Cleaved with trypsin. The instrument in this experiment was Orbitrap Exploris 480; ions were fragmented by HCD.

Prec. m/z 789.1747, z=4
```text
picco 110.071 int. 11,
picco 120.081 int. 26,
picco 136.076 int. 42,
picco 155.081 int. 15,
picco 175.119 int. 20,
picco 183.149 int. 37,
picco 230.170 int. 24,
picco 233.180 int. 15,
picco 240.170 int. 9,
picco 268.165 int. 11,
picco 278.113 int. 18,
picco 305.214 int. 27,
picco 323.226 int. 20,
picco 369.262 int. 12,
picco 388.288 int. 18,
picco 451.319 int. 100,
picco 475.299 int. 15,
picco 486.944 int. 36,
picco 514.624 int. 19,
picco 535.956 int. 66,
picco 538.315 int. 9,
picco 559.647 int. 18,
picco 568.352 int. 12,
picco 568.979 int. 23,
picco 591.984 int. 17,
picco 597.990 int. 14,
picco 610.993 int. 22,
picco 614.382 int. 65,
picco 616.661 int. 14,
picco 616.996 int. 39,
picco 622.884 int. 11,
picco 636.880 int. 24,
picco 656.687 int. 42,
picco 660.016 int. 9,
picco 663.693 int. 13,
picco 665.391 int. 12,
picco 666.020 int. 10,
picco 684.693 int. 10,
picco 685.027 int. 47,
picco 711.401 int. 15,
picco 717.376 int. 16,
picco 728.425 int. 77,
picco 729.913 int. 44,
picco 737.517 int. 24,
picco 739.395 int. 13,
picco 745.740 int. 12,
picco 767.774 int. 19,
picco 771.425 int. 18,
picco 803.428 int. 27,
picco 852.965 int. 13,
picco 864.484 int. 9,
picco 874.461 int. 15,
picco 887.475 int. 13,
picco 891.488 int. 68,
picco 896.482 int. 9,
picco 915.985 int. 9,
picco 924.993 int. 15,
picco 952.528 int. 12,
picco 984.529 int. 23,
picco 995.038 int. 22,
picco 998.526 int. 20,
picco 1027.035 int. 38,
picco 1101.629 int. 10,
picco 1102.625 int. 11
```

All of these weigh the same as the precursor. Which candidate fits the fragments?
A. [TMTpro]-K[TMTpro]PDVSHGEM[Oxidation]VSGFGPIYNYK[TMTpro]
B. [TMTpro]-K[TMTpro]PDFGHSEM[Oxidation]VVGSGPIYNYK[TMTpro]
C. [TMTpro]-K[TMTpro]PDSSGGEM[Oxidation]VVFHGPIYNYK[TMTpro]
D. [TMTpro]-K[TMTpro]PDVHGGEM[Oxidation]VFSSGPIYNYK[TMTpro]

(A)
Per candidate, the matched b and y ions number 26 for A, 13 for B, 15 for C and 13 for D.

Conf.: 99%
Peak annotations:
imm(H): 110.07
imm(F): 120.08
imm(Y): 136.08
int GP: 155.08
int GPI: 268.17
int YN: 278.11
cleaved tag: 305.21
b1++: 369.26
y1+: 451.32
b3++: 475.30
b8+++: 486.94
b9+++: 535.96
b5++: 568.35
b10+++: 568.98
b11+++: 597.99
y2+: 614.38
b12+++: 617.00
b6++: 636.88
b7++: 665.39
b13+++: 666.02
b14+++: 685.03
y3-NH3+: 711.40
b15+++: 717.38
y3+: 728.43
b8++: 729.91
b1+: 737.52
b9++: 803.43
b10++: 852.97
y4-NH3+: 874.46
b11-H2O++: 887.48
y4+: 891.49
b11++: 896.48
b12-H2O++: 915.99
b12++: 924.99
b13++: 998.53
b14++: 1027.04
y6+: 1101.63
y6+ iso1: 1102.63